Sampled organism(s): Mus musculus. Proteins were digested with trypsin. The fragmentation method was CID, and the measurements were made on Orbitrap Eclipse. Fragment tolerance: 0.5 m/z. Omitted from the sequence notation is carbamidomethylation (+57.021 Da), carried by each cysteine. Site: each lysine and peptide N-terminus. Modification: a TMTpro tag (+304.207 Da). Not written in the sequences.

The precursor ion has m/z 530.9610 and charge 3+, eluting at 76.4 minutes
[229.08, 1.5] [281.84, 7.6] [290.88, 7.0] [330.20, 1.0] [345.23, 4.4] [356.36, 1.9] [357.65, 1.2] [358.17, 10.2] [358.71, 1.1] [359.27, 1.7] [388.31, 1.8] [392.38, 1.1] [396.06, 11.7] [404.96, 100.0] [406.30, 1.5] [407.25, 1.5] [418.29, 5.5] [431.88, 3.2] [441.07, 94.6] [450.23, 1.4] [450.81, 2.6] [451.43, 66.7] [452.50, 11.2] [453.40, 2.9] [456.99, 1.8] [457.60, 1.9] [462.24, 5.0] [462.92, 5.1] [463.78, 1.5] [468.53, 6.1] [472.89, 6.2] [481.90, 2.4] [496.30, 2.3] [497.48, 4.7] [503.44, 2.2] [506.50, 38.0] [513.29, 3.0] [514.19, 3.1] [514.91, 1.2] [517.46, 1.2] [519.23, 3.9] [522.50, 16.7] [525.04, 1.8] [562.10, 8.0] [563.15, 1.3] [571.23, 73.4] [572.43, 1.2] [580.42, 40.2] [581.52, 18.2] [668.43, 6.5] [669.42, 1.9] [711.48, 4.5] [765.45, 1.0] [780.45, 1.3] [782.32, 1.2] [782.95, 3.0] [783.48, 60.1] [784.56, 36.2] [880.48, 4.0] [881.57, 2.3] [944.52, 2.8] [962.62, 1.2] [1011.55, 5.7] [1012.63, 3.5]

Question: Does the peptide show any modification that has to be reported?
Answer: No, nothing to report.

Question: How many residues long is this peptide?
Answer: 8 amino acid residues.

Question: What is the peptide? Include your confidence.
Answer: YLSDPMEK (0.99)

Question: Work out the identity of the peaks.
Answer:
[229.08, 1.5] [n/a] [281.84, 7.6] [n/a] [290.88, 7.0] [y2²⁺] [330.20, 1.0] [n/a] [345.23, 4.4] [n/a] [356.36, 1.9] [n/a] [357.65, 1.2] [n/a] [358.17, 10.2] [n/a] [358.71, 1.1] [n/a] [359.27, 1.7] [n/a] [388.31, 1.8] [n/a] [392.38, 1.1] [n/a] [396.06, 11.7] [y4-H2O²⁺] [404.96, 100.0] [y4²⁺] [406.30, 1.5] [n/a] [407.25, 1.5] [n/a] [418.29, 5.5] [n/a] [431.88, 3.2] [b5-H2O²⁺] [441.07, 94.6] [b5²⁺] [450.23, 1.4] [n/a] [450.81, 2.6] [n/a] [451.43, 66.7] [y1] [452.50, 11.2] [y1+i] [453.40, 2.9] [n/a] [456.99, 1.8] [n/a] [457.60, 1.9] [n/a] [462.24, 5.0] [y5²⁺] [462.92, 5.1] [n/a] [463.78, 1.5] [n/a] [468.53, 6.1] [n/a] [472.89, 6.2] [n/a] [481.90, 2.4] [n/a] [496.30, 2.3] [n/a] [497.48, 4.7] [n/a] [503.44, 2.2] [n/a] [506.50, 38.0] [b6²⁺] [513.29, 3.0] [n/a] [514.19, 3.1] [n/a] [514.91, 1.2] [n/a] [517.46, 1.2] [n/a] [519.23, 3.9] [n/a] [522.50, 16.7] [n/a] [525.04, 1.8] [n/a] [562.10, 8.0] [n/a] [563.15, 1.3] [n/a] [571.23, 73.4] [b7²⁺] [572.43, 1.2] [n/a] [580.42, 40.2] [y2] [581.52, 18.2] [n/a] [668.43, 6.5] [b3] [669.42, 1.9] [b3+i] [711.48, 4.5] [y3] [765.45, 1.0] [n/a] [780.45, 1.3] [n/a] [782.32, 1.2] [n/a] [782.95, 3.0] [n/a] [783.48, 60.1] [b4] [784.56, 36.2] [b4+i] [880.48, 4.0] [b5] [881.57, 2.3] [b5+i] [944.52, 2.8] [n/a] [962.62, 1.2] [n/a] [1011.55, 5.7] [b6] [1012.63, 3.5] [b6+i]

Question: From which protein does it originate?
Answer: Synaptoporin (Synpr, Q8BGN8), residues 210 to 217.